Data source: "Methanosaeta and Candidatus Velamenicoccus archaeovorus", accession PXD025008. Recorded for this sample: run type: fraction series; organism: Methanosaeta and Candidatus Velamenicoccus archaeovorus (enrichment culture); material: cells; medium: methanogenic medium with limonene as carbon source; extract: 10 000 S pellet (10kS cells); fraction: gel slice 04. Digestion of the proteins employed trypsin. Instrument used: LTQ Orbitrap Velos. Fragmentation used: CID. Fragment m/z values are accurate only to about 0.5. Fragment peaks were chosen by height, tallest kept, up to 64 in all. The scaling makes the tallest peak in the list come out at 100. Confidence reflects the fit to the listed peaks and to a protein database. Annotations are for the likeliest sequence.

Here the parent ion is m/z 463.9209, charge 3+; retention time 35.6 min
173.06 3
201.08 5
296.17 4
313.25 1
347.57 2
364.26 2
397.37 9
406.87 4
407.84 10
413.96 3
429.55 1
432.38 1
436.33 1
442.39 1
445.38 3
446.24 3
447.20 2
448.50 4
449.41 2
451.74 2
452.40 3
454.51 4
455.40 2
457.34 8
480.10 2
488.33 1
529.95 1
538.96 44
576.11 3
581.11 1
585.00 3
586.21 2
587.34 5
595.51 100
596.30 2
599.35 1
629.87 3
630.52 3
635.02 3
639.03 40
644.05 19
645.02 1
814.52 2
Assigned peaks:
y7++: 407.84
y8++ +V: 457.34
y9++ +Y: 538.96
y10++ +L: 595.51
y10+++: 397.37
y11++ +S: 639.03
b2 +LS: 201.08
b3-H2O: 296.17
a2: 173.06
Leading candidate: LSLYVSQHSLSR
Confidence: secure
Competing matches: n/a
Share of listed intensity explained: 71%
Bond coverage: 5 of 11
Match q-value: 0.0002
Observed mass: 1388.741 Da
Order not shown by the fragments: S6-R12